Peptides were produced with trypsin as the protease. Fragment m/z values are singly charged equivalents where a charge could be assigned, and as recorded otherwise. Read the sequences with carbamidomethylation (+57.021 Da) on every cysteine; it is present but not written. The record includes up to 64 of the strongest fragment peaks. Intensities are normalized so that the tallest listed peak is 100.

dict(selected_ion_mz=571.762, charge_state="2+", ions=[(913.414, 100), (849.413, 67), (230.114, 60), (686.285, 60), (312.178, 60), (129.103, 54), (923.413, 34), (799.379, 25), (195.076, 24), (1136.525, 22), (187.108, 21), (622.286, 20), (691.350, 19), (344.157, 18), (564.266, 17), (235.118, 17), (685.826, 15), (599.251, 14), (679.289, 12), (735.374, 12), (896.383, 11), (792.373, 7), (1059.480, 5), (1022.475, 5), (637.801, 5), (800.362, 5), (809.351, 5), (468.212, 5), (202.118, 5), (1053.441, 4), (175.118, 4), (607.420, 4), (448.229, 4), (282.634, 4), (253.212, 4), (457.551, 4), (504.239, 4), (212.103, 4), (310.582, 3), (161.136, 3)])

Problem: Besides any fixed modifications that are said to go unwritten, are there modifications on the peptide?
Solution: Reportable modification: yes; oxidation on M7.

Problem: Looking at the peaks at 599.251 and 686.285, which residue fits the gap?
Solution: Subtraction gives 87.034, which matches the residue mass of serine (S) (87.032).

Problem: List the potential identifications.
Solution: TQNLSMM[+15.9949]SSK
Est. probability: 0.98

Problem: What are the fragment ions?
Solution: y1-H2O = 129.103; a2 = 202.118; b2-H2O = 212.103; b2 = 230.114; b3 = 344.157; y4 = 468.212; y5 = 599.251; y6-CH4SO = 622.286; y6 = 686.285; y7-CH4SO = 735.374; y7 = 799.379; y8-CH4SO = 849.413; y8-NH3 = 896.383; y8 = 913.414

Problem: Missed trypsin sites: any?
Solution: Zero missed sites.